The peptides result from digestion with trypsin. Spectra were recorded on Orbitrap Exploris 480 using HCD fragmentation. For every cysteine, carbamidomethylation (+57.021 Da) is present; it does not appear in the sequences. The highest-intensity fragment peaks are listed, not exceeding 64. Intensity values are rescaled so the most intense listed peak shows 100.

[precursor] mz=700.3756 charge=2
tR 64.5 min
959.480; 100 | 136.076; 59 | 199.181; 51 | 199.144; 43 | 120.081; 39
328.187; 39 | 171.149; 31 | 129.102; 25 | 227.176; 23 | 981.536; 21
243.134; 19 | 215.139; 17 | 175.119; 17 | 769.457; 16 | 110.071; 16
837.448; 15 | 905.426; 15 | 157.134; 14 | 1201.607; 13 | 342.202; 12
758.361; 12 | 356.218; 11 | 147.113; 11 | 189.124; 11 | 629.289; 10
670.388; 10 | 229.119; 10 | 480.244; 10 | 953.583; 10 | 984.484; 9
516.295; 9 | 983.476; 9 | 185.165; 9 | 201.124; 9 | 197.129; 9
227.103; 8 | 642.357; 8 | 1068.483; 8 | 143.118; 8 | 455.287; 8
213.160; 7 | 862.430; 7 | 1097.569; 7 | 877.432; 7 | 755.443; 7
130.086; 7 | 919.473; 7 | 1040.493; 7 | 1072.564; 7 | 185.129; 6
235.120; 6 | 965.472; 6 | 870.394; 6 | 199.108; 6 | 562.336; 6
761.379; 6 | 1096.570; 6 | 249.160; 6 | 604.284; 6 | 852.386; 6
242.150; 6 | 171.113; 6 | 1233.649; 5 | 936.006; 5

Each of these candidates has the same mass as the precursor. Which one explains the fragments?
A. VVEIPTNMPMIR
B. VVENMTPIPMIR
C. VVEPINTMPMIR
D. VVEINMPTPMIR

A (VVEIPTNMPMIR). Per candidate, the matched b and y ions number 10 for A, 6 for B, 7 for C and 8 for D.

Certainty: 99%
Explained peaks:
  171.149 a2
  175.119 y1
  199.144 b2
  328.187 b3
  342.202 internal VEI
  480.244 y8^2+
  516.295 y4
  761.379 y6
  862.430 y7
  959.480 y8
  1072.564 y9
  1201.607 y10